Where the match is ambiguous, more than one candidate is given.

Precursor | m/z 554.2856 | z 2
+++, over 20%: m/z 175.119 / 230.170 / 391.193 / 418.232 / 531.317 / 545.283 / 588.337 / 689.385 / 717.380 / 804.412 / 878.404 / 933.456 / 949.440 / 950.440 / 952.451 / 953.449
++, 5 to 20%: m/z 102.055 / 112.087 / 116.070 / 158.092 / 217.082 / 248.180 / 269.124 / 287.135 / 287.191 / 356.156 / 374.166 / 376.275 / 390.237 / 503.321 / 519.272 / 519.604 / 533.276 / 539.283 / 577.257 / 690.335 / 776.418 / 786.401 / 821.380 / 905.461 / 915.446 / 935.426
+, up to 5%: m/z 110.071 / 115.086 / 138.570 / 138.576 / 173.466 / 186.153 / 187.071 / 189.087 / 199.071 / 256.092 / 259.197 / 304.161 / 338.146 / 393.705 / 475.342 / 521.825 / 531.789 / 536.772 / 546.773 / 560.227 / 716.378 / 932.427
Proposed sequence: [TMT6plex]-GMLGESER (prob. 99%)
Modified residues: a TMT 6/10/11-plex tag on the N-terminus
Precursor mass error: -2.4 ppm
Share of listed intensity explained: 63%
Bond coverage: 7 of 7
Protein match: 40S ribosomal protein s10-like protein (CTHT_0002610, G0RZD8)
Protein's organism: Chaetomium thermophilum
Measured neutral mass: 1106.557 Da
Peak assignments:
102.055	immonium E
112.087	immonium R-NH3
158.092	y_1-NH3
175.119	y_1
187.071	int. GE
189.087	int. ES-CO
199.071	int. ES-H2O
217.082	int. ES
230.170	whole tag
259.197	a_1
287.135	y_2-NH3
287.191	b_1
304.161	y_2
374.166	y_3-NH3
390.237	a_2
391.193	y_3
418.232	b_2
503.321	a_3
531.317	b_3
545.283	precursor-H2O^2
560.227	y_5-NH3
577.257	y_5
588.337	b_4
689.385	a_5
690.335	y_6
717.380	b_5
776.418	a_6
786.401	b_6-H2O
804.412	b_6
821.380	y_7
905.461	a_7
915.446	b_7-H2O
933.456	b_7

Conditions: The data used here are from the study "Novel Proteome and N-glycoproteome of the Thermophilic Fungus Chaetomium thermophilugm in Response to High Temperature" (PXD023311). Biological source: Thermochaetoides thermophila. Recorded for this sample: strain: CGMCC 3.17990; material: mycelium; medium: CCM medium; time: 3 days growth; temperature: 30, 50 and 55 °C mixed in one TMT set; fraction: 7. The protease used was trypsin. Fragmentation: HCD; instrument: Q Exactive Plus.